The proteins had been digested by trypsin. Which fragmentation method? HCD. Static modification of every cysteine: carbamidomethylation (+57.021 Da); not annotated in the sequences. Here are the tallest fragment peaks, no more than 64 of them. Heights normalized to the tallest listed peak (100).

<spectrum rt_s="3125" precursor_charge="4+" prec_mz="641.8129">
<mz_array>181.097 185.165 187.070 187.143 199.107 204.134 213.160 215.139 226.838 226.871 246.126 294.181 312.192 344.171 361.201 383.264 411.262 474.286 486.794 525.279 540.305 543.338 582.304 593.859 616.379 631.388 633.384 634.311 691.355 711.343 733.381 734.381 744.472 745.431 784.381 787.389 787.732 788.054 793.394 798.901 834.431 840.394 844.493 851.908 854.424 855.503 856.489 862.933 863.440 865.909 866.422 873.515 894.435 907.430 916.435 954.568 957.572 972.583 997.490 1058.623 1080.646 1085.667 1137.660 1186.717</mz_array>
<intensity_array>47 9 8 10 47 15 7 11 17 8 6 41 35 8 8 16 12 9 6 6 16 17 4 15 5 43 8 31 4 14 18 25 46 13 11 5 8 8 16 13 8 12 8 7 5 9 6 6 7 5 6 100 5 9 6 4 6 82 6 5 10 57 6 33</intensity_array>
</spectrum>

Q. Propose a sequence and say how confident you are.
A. DAPRAAEEQESRVQYTVCIWR
Estimated confidence: 99%

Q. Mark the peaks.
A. {"187.07": "b2", "344.17": "y2-17", "361.20": "y2", "474.29": "y3", "525.28": "PRAAE internal", "582.30": "b6", "634.31": "y4", "711.34": "b7", "733.38": "y5", "734.38": "y11^2", "784.38": "b14^2", "793.39": "y19^3", "798.90": "y12^2", "834.43": "y6", "840.39": "b8", "854.42": "y13-17^2", "862.93": "y13^2", "863.44": "y13^2 isotope", "865.91": "b15^2", "907.43": "b16-18^2", "916.44": "b16^2", "997.49": "y7"}

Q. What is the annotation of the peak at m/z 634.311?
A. The ion at m/z 634.311 is y4, corresponding to the last 4 residues (CIWR), charge 1+.